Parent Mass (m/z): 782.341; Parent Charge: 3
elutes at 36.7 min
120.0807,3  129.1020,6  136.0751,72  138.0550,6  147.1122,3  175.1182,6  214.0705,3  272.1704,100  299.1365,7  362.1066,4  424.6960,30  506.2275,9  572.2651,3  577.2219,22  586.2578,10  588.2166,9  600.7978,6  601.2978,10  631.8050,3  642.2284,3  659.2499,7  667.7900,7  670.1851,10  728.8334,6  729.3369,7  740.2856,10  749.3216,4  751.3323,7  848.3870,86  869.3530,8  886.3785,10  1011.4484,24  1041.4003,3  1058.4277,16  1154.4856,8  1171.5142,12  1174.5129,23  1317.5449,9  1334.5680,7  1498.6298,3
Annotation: 175.1182 y1 | 272.1704 y2 | 751.3323 y7 | 848.3870 y8 | 424.6960 y8(2+) | 1011.4484 y9 | 506.2275 y9(2+) | 1174.5129 y10 | 588.2166 b5 | 659.2499 b6 | 886.3785 b8 | 1058.4277 b10 | 1171.5142 b11 | 1334.5680 b12 | 642.2284 b6-NH3 | 869.3530 b8-NH3 | 1041.4003 b10-NH3 | 1154.4856 b11-NH3 | 1317.5449 b12-NH3 | 577.2219 internal PGGSYD | 136.0751 imm(Y)
First choice: NNC[Carbamidomethyl]QAANLN[Deamidated]GIYYPGGSYDPR, 98%
Modifications: carbamidomethylation on C3 and deamidation on N9; Chemical formula: C100H145N29O35S; Explained intensity: 81%; Bond coverage: 10 of 20; Protein match: Fibrinogen alpha chain (FGA, P02671); Position in protein: 810-830; Neutral mass: 2344.001 Da

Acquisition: Organism(s): Homo sapiens. Conditions of this sample: material: urine. Acquired with HCD fragmentation.